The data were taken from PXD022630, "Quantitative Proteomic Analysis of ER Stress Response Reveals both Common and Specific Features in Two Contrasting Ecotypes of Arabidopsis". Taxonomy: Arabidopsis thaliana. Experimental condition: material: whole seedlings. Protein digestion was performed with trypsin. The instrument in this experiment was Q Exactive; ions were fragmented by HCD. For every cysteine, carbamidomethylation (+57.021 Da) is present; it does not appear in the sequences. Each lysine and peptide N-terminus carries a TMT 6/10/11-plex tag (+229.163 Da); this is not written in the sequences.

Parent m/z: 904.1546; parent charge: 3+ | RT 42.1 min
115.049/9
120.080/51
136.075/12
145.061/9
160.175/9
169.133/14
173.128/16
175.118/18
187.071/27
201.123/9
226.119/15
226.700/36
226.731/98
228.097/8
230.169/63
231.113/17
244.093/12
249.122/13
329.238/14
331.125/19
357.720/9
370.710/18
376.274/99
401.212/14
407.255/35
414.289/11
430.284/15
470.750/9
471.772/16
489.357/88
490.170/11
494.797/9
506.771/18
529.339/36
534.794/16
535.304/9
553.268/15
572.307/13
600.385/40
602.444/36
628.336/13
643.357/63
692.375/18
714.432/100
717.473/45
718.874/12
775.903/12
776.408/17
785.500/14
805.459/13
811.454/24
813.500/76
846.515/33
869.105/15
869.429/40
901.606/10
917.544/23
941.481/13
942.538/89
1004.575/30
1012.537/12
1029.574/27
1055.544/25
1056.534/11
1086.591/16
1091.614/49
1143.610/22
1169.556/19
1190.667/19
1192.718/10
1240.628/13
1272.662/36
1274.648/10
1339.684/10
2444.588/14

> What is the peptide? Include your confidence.
VTVANVESGGEFTVSSAEDILK
Certainty: confident

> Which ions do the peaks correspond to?
115.049: internal-GG; 120.080: immonium F; 145.061: internal-SG; 173.128: internal-TV-CO; 187.071: internal-GE; 201.123: internal-TV; 230.169: tag ion; 231.113: internal-FT-H2O; 244.093: internal-GGE; 249.122: internal-FT; 329.238: b(1); 331.125: internal-ESGG; 376.274: y(1); 430.284: b(2); 489.357: y(2); 600.385: b(4); 602.444: y(3); 714.432: b(5); 717.473: y(4); 775.903: y(12)-NH3++; 776.408: y(12)-NH3++ isotope; 785.500: a(6); 813.500: b(6); 846.515: y(5); 917.544: y(6); 942.538: b(7); 1004.575: y(7); 1012.537: b(8)-NH3; 1029.574: b(8); 1086.591: b(9); 1091.614: y(8); 1143.610: b(10); 1190.667: y(9); 1272.662: b(11)

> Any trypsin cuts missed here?
None present.

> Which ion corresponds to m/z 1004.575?
The ion y(7) accounts for m/z 1004.575: the last 7 residues (SAEDILK), charge 1+.

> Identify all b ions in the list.
b1, b2, b4, b5, b6, b7, b8, b9, b10 and b11.